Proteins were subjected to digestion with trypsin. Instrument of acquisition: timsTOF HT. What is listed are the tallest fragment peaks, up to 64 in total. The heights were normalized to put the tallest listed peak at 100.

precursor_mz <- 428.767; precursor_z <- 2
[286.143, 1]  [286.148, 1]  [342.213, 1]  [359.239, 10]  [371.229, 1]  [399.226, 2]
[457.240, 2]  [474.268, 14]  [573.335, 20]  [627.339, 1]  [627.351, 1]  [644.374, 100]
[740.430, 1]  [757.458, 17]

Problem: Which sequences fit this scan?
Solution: VLAVDLAR
Confidence in the match: firm

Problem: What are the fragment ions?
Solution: y3-NH3 (342.21); y3 (359.24); int LAVD (399.23); y4-NH3 (457.24); y4 (474.27); y5 (573.34); y6-NH3 (627.35); y6 (644.37); y7-NH3 (740.43); y7 (757.46)

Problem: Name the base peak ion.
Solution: Peak m/z 644.374 -> y6: the last 6 residues (AVDLAR), charge 1+.

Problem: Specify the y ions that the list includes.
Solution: y3, y4, y5, y6 and y7.

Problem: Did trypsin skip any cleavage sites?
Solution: No, none.

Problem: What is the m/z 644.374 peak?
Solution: Identity of m/z 644.374: y6 - the last 6 residues (AVDLAR), charge 1+.